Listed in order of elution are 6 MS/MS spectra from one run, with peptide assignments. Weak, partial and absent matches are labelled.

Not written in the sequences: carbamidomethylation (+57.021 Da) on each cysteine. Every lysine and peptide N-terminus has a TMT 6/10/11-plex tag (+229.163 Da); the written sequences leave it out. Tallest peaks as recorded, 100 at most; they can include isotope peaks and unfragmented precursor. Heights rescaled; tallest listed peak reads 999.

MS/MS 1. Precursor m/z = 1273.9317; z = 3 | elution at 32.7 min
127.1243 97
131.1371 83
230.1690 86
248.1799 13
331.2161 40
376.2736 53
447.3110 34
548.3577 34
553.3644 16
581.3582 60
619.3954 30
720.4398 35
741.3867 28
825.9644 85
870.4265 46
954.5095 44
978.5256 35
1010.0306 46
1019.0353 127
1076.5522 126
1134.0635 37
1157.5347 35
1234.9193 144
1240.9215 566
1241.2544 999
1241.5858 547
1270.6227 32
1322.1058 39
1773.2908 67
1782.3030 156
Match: TLHCEGTEINS[Phospho]DDEQESKEVEETATAK with an M+2 precursor (likely, 80%); alternatively TLHCEGTEIN[Deamidated]S[Phospho]DDEQESKEVEETATAK with an M+1 precursor (long shot, 10%)
Either deamidation, or the instrument picked a heavier isotope.
Species: Homo sapiens
Precursor neutral mass: 3818.773 Da (M+2 peak)
Fragment assignments (first sequence): 376.27 [y1] | 447.31 [y2] | 548.36 [y3] | 619.40 [y4] | 720.44 [y5] | 978.53 [y7] | 825.96 [y11++] | 954.51 [y13++] | 1019.04 [y14++] | 1076.55 [y15++] | 1134.06 [y16++] | 331.22 [b1] | 581.36 [b3] | 741.39 [b4] | 870.43 [b5] | 1157.53 [b8] | 1270.62 [b9] | 1010.03 [y14-H2O++] | 1322.11 [b19-H3PO4++] | 553.36 [a3] | 230.17 [whole tag] | 127.12 [reporter] | 131.14 [reporter]

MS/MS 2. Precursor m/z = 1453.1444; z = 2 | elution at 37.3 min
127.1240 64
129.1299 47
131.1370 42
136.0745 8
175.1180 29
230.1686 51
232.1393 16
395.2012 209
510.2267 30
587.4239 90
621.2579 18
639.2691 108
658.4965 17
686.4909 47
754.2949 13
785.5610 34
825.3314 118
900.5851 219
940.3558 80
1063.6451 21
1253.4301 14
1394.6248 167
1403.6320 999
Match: KVVDYSQFQES[Phospho]DDADEDYGR with an M+1 precursor (toss-up, 50%); alternatively KVVDYS[Phospho]QFQESDDADEDYGR with an M+1 precursor (long shot, 30%); alternatively KVVDYS[Phospho]QFQ[Deamidated]ESDDADEDYGR (long shot, 5%); alternatively KVVDYS[Phospho]Q[Deamidated]FQESDDADEDYGR (long shot, 5%)
Species: Homo sapiens
Precursor neutral mass: 2904.274 Da (M+1 peak)
Fragment assignments (first sequence): 175.12 [y1] | 232.14 [y2] | 395.20 [y3] | 510.23 [y4] | 639.27 [y5] | 754.29 [y6] | 825.33 [y7] | 940.36 [y8] | 587.42 [b1] | 686.49 [b2] | 785.56 [b3] | 900.59 [b4] | 1063.65 [b5] | 621.26 [y5-H2O] | 658.50 [a2] | 136.07 [immonium Y] | 230.17 [whole tag] | 127.12 [reporter] | 129.13 [reporter] | 131.14 [reporter]

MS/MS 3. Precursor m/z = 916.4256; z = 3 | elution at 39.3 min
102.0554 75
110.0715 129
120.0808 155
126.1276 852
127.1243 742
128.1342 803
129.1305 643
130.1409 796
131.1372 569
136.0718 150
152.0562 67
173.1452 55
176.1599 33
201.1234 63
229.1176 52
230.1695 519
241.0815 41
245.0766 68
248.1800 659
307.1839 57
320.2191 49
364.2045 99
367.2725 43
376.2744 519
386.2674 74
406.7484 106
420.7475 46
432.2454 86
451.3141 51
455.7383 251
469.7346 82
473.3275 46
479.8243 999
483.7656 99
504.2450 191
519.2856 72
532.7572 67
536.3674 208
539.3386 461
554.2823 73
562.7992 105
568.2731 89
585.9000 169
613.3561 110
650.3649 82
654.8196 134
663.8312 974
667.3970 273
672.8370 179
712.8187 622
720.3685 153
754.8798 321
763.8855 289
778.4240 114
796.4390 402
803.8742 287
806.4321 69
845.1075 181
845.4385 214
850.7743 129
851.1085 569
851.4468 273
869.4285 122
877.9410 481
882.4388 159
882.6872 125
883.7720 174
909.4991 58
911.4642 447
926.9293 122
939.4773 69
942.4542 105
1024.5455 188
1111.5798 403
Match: RTGS[Phospho]NIS[Phospho]GASSDISLDEQYK with an M+1 precursor (likely, 75%); alternatively RT[Phospho]GSNIS[Phospho]GASSDISLDEQYK with an M+1 precursor (long shot, 20%)
Same sequence; the site is what is uncertain.
Species: Homo sapiens
Precursor neutral mass: 2746.255 Da (M+1 peak)
Fragment assignments (first sequence): 376.27 [y1] | 539.34 [y2] | 667.40 [y3] | 796.44 [y4] | 911.46 [y5] | 1024.55 [y6] | 1111.58 [y7] | 386.27 [b1] | 469.73 [b6++] | 650.36 [y3-NH3] | 778.42 [y4-H2O] | 613.36 [b4-H3PO4] | 307.18 [b4-H3PO4++] | 364.20 [b5-H3PO4++] | 420.75 [b6-H3PO4++] | 504.25 [b7-H3PO4++] | 532.76 [b8-H3PO4++] | 568.27 [b9-H3PO4++] | 712.82 [b12-H3PO4++] | 869.43 [b15-H3PO4++] | 926.93 [b16-H3PO4++] | 102.06 [immonium E] | 230.17 [whole tag] | 126.13 [reporter] | 127.12 [reporter] | 128.13 [reporter] | 129.13 [reporter] | 130.14 [reporter] | 131.14 [reporter]

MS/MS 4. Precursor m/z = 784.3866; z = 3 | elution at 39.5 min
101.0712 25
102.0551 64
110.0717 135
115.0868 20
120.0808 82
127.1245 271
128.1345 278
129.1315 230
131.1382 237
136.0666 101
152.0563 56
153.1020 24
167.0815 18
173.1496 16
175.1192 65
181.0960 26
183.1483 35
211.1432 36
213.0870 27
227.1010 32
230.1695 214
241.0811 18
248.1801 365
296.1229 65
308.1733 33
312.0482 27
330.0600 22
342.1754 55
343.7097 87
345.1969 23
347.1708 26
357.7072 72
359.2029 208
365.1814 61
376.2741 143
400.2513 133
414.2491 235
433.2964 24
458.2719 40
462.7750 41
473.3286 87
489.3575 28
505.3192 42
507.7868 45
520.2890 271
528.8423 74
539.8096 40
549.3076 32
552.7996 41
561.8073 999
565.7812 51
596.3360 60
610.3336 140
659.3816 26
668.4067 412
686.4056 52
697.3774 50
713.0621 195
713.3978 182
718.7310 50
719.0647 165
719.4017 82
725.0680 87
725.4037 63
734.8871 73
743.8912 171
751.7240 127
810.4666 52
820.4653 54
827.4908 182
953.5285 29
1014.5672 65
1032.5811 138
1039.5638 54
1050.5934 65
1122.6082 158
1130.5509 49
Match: DRNVIPDT[Phospho]PPST[Phospho]PLVPSR with an M+1 precursor (likely, 75%); alternatively DRNVIPDT[Phospho]PPS[Phospho]TPLVPSR with an M+1 precursor (long shot, 20%)
Same sequence; the site is what is uncertain.
Species: Homo sapiens
Precursor neutral mass: 2350.138 Da (M+1 peak)
Fragment assignments (first sequence): 175.12 [y1] | 359.20 [y3] | 458.27 [y4] | 668.41 [y6] | 1130.55 [y10] | 565.78 [y10++] | 345.20 [b1] | 308.17 [b3++] | 357.71 [b4++] | 827.49 [b5] | 414.25 [b5++] | 462.78 [b6++] | 1039.56 [b7] | 520.29 [b7++] | 342.18 [y3-NH3] | 1032.58 [y10-H3PO4] | 697.38 [b4-NH3] | 810.47 [b5-NH3] | 1122.61 [b8-H3PO4] | 561.81 [b8-H3PO4++] | 610.33 [b9-H3PO4++] | 183.15 [int IP-CO] | 211.14 [int IP] | 213.09 [int PD] | 230.17 [whole tag] | 127.12 [reporter] | 128.13 [reporter] | 129.13 [reporter] | 131.14 [reporter]

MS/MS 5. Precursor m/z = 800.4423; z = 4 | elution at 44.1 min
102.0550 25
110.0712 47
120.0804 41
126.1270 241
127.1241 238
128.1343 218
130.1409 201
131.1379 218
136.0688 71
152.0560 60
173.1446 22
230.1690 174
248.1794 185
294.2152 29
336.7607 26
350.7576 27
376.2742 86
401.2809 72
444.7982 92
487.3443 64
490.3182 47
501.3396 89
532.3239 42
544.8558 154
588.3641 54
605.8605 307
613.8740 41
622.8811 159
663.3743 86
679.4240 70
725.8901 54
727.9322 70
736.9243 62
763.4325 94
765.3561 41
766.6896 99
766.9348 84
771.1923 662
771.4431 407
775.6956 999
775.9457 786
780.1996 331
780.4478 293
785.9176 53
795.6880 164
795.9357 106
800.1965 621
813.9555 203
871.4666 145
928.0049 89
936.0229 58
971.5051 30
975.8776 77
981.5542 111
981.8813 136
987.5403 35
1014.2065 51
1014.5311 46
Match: KITSLSSS[Phospho]LDTSLDFSKENK with an M+2 precursor (likely, 80%); alternatively KITSLSS[Phospho]SLDTSLDFSKENK with an M+2 precursor (long shot, 20%)
Same sequence; the site is what is uncertain.
Species: Homo sapiens
Precursor neutral mass: 3197.740 Da (M+2 peak)
Fragment assignments (first sequence): 376.27 [y1] | 490.32 [y2] | 532.32 [y5++] | 605.86 [y6++] | 663.37 [y7++] | 763.43 [y9++] | 813.96 [y10++] | 871.47 [y11++] | 928.00 [y12++] | 294.22 [b1++] | 350.76 [b2++] | 401.28 [b3++] | 444.80 [b4++] | 501.34 [b5++] | 544.86 [b6++] | 588.36 [b7++] | 785.92 [b10++] | 622.88 [b8-H3PO4++] | 679.42 [b9-H3PO4++] | 795.69 [precursor-NH3++++] | 102.06 [immonium E] | 120.08 [immonium F] | 230.17 [whole tag] | 126.13 [reporter] | 127.12 [reporter] | 128.13 [reporter] | 130.14 [reporter] | 131.14 [reporter] | 795.94 [precursor-NH3++++ iso1]

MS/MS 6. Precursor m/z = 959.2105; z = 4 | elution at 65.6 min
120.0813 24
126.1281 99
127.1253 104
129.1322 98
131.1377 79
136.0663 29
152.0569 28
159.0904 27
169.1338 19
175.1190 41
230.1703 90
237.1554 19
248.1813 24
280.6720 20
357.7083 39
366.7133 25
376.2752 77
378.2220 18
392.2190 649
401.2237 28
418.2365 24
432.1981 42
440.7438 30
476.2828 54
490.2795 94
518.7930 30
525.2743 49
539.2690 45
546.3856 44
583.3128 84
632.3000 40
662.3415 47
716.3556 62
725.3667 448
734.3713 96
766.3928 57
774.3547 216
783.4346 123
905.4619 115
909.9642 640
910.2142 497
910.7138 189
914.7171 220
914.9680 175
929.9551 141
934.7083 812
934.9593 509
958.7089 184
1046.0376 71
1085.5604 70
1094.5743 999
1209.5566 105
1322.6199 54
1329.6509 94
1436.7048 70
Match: SRSPGS[Phospho]PVGEGTGS[Phospho]PPKWQIGEQEFEALMR with an M+1 precursor (very likely, 90%)
PTMs: phosphorylation on S6 and phosphorylation on S14
Species: Homo sapiens
Precursor neutral mass: 3832.813 Da (M+1 peak)
Order not fixed by the main ion series: S1-R2, P4-G5, S6-V8, G9-E10, G11-S14, P15-I20, G21-E24, F25-E26, A27-M29
Fragment assignments: 175.12 [y1] | 490.28 [y4] | 766.39 [y6] | 1209.56 [y10] | 1094.57 [y16++] | 237.16 [b2++] | 280.67 [b3++] | 357.71 [b5++] | 539.27 [b8++] | 632.30 [b10++] | 1085.56 [y16-H2O++] | 1329.65 [y22-H3PO4++] | 783.43 [b6-H3PO4] | 392.22 [b6-H3PO4++] | 432.20 [b6-H2O++] | 440.74 [b7-H3PO4++] | 518.79 [b9-H3PO4++] | 583.31 [b10-H3PO4++] | 662.34 [b12-H3PO4++] | 774.35 [b14-H3PO4++] | 120.08 [immonium F] | 159.09 [immonium W] | 230.17 [whole tag] | 126.13 [reporter] | 127.13 [reporter] | 129.13 [reporter] | 131.14 [reporter]

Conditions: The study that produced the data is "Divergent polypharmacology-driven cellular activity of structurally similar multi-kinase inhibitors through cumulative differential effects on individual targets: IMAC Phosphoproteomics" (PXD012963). The biological material was derived from Homo sapiens. The study compares two structurally related multi-kinase inhibitors, foretinib and cabozantinib, in lung cancer cells to explain their different anticancer activity. This dataset holds IMAC phosphoproteomics of H1155 cells treated with either drug or DMSO in duplicate, with all six samples combined in one TMT 6-plex pool and split into fractions. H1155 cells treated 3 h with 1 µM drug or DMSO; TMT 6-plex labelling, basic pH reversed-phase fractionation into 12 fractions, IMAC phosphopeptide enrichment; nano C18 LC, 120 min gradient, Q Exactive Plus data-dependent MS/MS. Experimental condition: strain: NCI-H1155; material: cells; health: lung cancer cell line; dose: 1 µM; time: 3 h; extract: IMAC phosphopeptide enrichment; tmt channels: DMSO vehicle, foretinib, cabozantinib (duplicates each). Proteins were digested with trypsin.